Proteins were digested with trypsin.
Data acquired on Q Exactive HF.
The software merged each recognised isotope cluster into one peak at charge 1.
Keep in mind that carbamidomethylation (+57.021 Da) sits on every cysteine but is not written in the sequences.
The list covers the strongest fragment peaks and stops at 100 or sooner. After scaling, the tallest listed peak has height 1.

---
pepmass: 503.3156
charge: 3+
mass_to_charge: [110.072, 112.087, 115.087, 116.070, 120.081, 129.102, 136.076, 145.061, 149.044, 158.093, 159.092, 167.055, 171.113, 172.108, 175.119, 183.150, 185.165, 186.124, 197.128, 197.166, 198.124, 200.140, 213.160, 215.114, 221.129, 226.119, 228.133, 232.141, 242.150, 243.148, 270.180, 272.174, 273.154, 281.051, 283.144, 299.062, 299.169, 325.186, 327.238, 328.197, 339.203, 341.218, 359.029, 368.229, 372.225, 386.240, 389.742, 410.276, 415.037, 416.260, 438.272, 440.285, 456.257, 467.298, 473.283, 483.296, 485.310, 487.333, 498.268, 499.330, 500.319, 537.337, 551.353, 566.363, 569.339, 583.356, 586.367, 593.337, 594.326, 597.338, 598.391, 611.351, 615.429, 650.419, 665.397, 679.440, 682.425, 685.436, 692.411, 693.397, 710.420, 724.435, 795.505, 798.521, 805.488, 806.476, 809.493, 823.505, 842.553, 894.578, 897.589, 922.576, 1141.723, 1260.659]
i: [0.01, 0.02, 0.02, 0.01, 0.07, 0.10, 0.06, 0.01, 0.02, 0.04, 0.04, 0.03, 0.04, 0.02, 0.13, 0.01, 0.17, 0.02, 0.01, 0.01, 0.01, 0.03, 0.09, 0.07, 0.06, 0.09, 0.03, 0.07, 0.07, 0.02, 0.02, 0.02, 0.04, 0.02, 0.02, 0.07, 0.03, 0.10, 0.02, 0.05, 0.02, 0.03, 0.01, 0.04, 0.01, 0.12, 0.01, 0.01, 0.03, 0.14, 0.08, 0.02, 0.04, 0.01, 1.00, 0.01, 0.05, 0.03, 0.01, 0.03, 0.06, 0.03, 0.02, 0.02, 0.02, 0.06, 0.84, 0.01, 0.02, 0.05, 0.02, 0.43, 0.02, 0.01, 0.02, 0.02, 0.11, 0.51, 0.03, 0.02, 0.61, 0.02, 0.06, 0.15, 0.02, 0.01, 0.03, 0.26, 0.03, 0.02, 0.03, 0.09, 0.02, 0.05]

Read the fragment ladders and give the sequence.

Precursor neutral mass is 1506.925 Da (m/z 503.3156, charge state 3+).

y series, read from the C-terminus, beginning at water plus a proton (19.018):
y1 175.119: +156.101 = R
y2 232.141: +57.022 = G
y4 416.260: +184.119 = possibly A + L/I
y5 473.283: +57.023 = G
y6 586.367: +113.084 = L/I
y7 685.436: +99.069 = V
y8 798.521: +113.085 = L/I
y9 897.589: +99.068 = V
Step from the last y ion to MH+: 610.34 = a stretch that the mass alone does not identify

b series (read from the N-terminus; start 1.007, a proton):
b2 145.061: +144.054 = possibly G + S
b3 273.154: +128.093 = K
b4 386.240: +113.086 = L/I
b5 483.296: +97.056 = P
b6 611.351: +128.055 = Q
b7 710.420: +99.069 = V
b8 823.505: +113.085 = L/I
b9 922.576: +99.071 = V

Putting the steps together: <gap 144.054>KLPQVLVLG<gap 184.119>GR. This is not a full sequence. Read L as L or I.

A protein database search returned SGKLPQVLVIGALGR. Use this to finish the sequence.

144.054 = SG (calculated 144.053)
184.119 = AL (calculated 184.121)
Its calculated mass is 1506.925 Da, and the precursor gives 1506.925.

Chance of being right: 99%
Fragment matches: [(112.09, "imm R-NH3"), (145.06, "b2"), (158.09, "y1-NH3"), (171.11, "int IG"), (175.12, "y1"), (185.17, "int VL-CO"), (186.12, "int GK"), (198.12, "int PQ-CO"), (200.14, "int QV-CO"), (213.16, "int VL"), (215.11, "y2-NH3"), (226.12, "int PQ"), (228.13, "int QV"), (232.14, "y2"), (242.15, "b5^2+"), (270.18, "int VIG"), (273.15, "b3"), (299.17, "int GALG"), (325.19, "int PQV"), (328.20, "y3-NH3"), (339.20, "int LPQ"), (341.22, "int QVL"), (368.23, "b4-H2O"), (386.24, "b4"), (416.26, "y4"), (438.27, "int LPQV"), (440.29, "int QVLV"), (456.26, "y5-NH3"), (467.30, "int KLPQ"), (473.28, "y5"), (483.30, "b5"), (537.34, "int PQVLV"), (569.34, "y6-NH3"), (583.36, "a6"), (586.37, "y6"), (593.34, "b6-H2O"), (594.33, "b6-NH3"), (611.35, "b6"), (650.42, "int PQVLVI"), (682.43, "a7"), (685.44, "y7"), (692.41, "b7-H2O"), (693.40, "b7-NH3"), (710.42, "b7"), (795.51, "a8"), (798.52, "y8"), (805.49, "b8-H2O"), (806.48, "b8-NH3"), (823.51, "b8"), (894.58, "a9"), (897.59, "y9"), (922.58, "b9")]